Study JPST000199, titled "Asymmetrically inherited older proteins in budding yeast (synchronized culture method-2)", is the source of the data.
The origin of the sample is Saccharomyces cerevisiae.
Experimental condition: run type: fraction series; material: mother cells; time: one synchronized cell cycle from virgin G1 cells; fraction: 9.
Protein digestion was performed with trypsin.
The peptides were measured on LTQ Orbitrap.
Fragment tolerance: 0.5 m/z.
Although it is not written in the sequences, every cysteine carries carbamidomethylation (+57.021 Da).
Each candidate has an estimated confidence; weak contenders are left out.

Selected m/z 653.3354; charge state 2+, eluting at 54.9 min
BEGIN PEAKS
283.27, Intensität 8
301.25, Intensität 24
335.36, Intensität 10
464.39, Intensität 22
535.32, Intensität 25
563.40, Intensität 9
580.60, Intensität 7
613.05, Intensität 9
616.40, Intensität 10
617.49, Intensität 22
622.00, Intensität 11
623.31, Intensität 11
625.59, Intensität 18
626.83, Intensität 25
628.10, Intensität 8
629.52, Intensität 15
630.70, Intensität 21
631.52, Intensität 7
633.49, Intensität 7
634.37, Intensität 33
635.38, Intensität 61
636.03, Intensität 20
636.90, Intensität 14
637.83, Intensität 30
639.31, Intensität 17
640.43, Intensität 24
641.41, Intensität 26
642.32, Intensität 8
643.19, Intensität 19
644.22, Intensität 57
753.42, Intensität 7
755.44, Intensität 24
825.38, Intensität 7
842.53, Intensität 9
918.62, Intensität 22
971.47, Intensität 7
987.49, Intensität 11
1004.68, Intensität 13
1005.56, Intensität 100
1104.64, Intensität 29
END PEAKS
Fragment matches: 1005.56: y9, 635.38: b6-17, 644.22: prec-18(2+), 634.37: b6-18, 1104.64: y10, 755.44: y7, 301.25: b3, 918.62: y8, 283.27: b3-18
Putative IDs:
* NSVSYTLAETSK(+6.02) (80%)